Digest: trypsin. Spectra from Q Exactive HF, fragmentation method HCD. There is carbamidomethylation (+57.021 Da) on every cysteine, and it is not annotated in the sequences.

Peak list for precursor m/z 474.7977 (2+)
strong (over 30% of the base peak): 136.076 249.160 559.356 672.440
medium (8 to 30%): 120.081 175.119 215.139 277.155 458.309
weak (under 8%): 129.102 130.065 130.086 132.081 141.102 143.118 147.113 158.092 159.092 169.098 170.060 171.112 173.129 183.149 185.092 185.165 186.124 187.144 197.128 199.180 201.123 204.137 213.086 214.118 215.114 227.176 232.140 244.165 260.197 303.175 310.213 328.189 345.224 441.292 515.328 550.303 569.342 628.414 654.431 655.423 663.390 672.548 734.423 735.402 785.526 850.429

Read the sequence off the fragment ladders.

The neutral mass of the precursor (m/z 474.7977, 2+) is 947.581 Da.

y series read C-terminus first; origin at water plus a proton (19.018):
y1 175.119: +156.101 = R
y2 232.140: +57.021 = G
y3 345.224: +113.084 = L/I
y4 458.309: +113.085 = L/I
y5 559.356: +101.047 = T
y6 672.440: +113.084 = L/I
y7 785.526: +113.086 = L/I
Step from the final y ion to the whole peptide (MH+): 163.06 = Y

Match: YILTLLGR, calculated mass 947.580 Da. Note that the steps do not separate L from I.

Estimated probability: 99%
What each peak is:
175.119 → y(1)+
232.140 → y(2)+
345.224 → y(3)+
458.309 → y(4)+
559.356 → y(5)+
672.440 → y(6)+
785.526 → y(7)+
277.155 → b(2)+
158.092 → y(1)-NH3+
215.114 → y(2)-NH3+
654.431 → y(6)-H2O+
249.160 → a(2)+
143.118 → LG-CO internal
171.112 → LG internal
187.144 → LT-CO internal
197.128 → LT-H2O internal
199.180 → IL-CO internal
215.139 → LT internal
227.176 → IL internal
136.076 → imm(Y)